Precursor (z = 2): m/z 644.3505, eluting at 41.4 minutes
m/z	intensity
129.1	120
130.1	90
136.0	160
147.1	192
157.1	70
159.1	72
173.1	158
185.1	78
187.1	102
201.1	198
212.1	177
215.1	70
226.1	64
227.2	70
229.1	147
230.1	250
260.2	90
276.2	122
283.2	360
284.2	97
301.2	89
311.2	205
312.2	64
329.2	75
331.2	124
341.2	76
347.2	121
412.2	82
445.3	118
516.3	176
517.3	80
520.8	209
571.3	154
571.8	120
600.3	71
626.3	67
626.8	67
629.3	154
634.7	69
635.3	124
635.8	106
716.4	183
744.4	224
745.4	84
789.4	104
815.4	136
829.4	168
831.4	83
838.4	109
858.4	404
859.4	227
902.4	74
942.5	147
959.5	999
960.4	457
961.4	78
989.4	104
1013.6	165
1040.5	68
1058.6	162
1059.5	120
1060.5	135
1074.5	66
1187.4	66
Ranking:
#1 AGTVTNDIANAIK, probability 0.99
Formula: C54H94N16O20
Matched intensity: 54%
Order taken from the database: A1-T3
Assigned peaks:
| m/z | ion |
|---|---|
| 147.1 | y1 +K |
| 260.2 | y2 +I |
| 331.2 | y3 +A |
| 445.3 | y4 +N |
| 516.3 | y5 +A |
| 629.3 | y6 +I |
| 744.4 | y7 +D |
| 858.4 | y8 +N |
| 959.5 | y9 +T |
| 1058.6 | y10 +V |
| 230.1 | b3 +AGT |
| 329.2 | b4 +V |
| 942.5 | y9-NH3 |
| 1040.5 | y10-H2O |
| 212.1 | b3-H2O |
| 311.2 | b4-H2O |
| 412.2 | b5-H2O |
| 301.2 | a4 |
| 815.4 | a9 |
| 129.1 | b2 or y1-H2O |
| 635.3 | prec-H2O++ |
| 517.3 | y5 M+1 |
| 745.4 | y7 M+1 |
| 859.4 | y8 M+1 |
| 960.4 | y9 M+1 |
| 1059.5 | y10 M+1 |

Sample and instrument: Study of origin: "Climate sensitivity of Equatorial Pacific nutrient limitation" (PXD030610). 100–120 l seawater filtered on 3 µm and 0.2 µm filters; SDS/HEPES extraction, magnetic bead (SP3) cleanup, trypsin digestion; C18 nanoLC, 100-min gradient, Orbitrap Fusion DDA with ion-trap MS/MS; label-free spectral counting. Conditions of this sample: organism: marine plankton community; material: filtered near-surface seawater particles. The protease here was trypsin. Measurements were performed with Orbitrap Fusion as the instrument. Low-resolution MS/MS; allow 0.5 m/z on fragment masses.